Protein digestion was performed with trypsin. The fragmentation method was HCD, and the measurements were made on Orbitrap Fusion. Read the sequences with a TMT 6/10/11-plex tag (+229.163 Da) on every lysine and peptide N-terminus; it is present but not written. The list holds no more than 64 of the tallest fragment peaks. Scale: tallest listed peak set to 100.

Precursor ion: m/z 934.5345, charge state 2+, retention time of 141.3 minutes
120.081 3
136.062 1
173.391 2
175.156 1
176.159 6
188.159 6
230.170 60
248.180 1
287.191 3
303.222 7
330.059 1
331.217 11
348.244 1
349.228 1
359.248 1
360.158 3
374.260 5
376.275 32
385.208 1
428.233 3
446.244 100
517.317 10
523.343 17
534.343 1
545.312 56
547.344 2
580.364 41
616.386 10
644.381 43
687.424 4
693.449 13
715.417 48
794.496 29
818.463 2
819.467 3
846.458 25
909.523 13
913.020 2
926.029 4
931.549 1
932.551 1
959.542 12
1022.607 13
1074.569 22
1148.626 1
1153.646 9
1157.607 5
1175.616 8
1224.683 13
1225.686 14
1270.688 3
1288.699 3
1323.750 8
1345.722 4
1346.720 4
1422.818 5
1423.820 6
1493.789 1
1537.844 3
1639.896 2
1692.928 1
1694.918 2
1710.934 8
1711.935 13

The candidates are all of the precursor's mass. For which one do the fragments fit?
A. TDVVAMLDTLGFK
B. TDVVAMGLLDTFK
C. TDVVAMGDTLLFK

A
b and y ions with a match: 23 for A, 15 for B and 15 for C.

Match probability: 0.99
Labelled peaks: 120.081 imm F, 230.170 intact tag, 303.222 a1, 331.217 b1, 359.248 y1-NH3, 360.158 internal-MLD, 376.275 y1, 385.208 internal-DVVA, 428.233 b2-H2O, 446.244 b2, 517.317 a3, 523.343 y2, 545.312 b3, 580.364 y3, 616.386 a4, 644.381 b4, 687.424 a5, 693.449 y4, 715.417 b5, 794.496 y5, 818.463 a6, 846.458 b6, 909.523 y6, 931.549 a7, 932.551 a7 iso1, 959.542 b7, 1022.607 y7, 1074.569 b8, 1153.646 y8, 1157.607 b9-H2O, 1175.616 b9, 1224.683 y9, 1225.686 y9 iso1, 1270.688 b10-H2O, 1288.699 b10, 1323.750 y10, 1345.722 b11, 1346.720 b11 iso1, 1422.818 y11, 1423.820 y11 iso1, 1537.844 y12